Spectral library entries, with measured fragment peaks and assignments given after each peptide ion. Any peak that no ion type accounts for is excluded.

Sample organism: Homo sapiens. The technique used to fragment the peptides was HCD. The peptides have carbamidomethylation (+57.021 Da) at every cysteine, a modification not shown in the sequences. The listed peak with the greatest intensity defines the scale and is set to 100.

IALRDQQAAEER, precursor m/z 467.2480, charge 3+
157.133	16	a2
158.092	4	y1-NH3
175.119	19	y1
185.128	8	b2
304.161	23	y2
433.203	8	y3
456.255	5	internal ALRD
504.241	20	y4
543.251	4	y9-NH3^2+
551.764	5	y9^2+
575.277	18	y5
599.793	9	y10-NH3^2+
608.306	47	y10^2+
635.311	18	y11-NH3^2+
643.824	100	y11^2+
686.307	4	y6-NH3
697.399	7	b6
703.338	5	y6
825.453	4	b7
831.392	5	y7
946.420	7	y8
Confidence: firm, 99%

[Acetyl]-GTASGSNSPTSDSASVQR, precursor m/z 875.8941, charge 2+
175.119	21	y1
183.076	22	b2-H2O
201.087	7	b2
254.113	40	b3-H2O
272.124	35	b3
303.178	75	y2
341.145	8	b4-H2O
346.137	10	internal SGSN
359.155	20	b4
398.166	34	b5-H2O
402.247	29	y3
489.277	57	y4
560.320	8	y5
647.344	28	y6
686.275	23	b8-H2O
704.280	39	b8
762.378	10	y7
849.406	13	y8
1047.510	100	y10
1134.533	35	y11
Confidence: firm, 99%